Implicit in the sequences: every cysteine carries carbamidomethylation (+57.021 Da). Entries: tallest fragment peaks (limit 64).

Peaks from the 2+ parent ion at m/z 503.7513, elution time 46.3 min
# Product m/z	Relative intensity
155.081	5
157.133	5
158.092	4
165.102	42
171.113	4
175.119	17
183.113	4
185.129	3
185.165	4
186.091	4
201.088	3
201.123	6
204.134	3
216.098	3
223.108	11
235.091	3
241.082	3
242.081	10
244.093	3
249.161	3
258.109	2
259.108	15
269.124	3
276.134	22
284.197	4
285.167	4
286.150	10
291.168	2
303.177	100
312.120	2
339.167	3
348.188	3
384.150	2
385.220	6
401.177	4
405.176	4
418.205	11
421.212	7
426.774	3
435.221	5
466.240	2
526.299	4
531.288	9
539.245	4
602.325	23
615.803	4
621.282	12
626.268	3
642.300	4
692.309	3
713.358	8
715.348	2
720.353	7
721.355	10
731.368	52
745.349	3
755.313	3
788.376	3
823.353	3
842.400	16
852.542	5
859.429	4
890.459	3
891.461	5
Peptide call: FQEALDQR (high, 99%)
Elemental formula: C43H67N13O15
Error: +0.1 ppm
Explained intensity: 60%
Backbone bonds with an ion: 7 of 7
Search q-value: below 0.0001
Source protein: Type I secretion system ATPase (SPO3728, Q5LM36)
Taxon: Ruegeria pomeroyi
Matched peaks: 175.119: y1 | 303.177: y2 | 418.205: y3 | 531.288: y4 | 602.325: y5 | 731.368: y6 | 859.429: y7 | 276.134: b2 | 405.176: b3 | 158.092: y1-NH3 | 285.167: y2-H2O | 286.150: y2-NH3 | 401.177: y3-NH3 | 713.358: y6-H2O | 842.400: y7-NH3 | 421.212: y7-H2O^2 | 259.108: b2-NH3 | 157.133: internal AL-CO | 185.129: internal AL | 201.088: internal EA | 216.098: internal DQ-CO | 244.093: internal DQ | 258.109: internal QE

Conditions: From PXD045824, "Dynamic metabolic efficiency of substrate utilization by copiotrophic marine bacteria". Species listed for the study: Alteromonas macleodii and Ruegeria pomeroyi DSS-3. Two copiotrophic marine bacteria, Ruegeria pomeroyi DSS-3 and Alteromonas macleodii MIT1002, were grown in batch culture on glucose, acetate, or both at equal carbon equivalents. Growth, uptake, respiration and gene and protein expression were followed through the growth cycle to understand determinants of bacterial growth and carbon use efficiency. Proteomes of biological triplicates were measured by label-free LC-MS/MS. Sample details: strain: DSS-3; material: cells; medium: glucose + acetate. Proteolysis was carried out with trypsin. Tandem mass spectra were obtained on Orbitrap Fusion.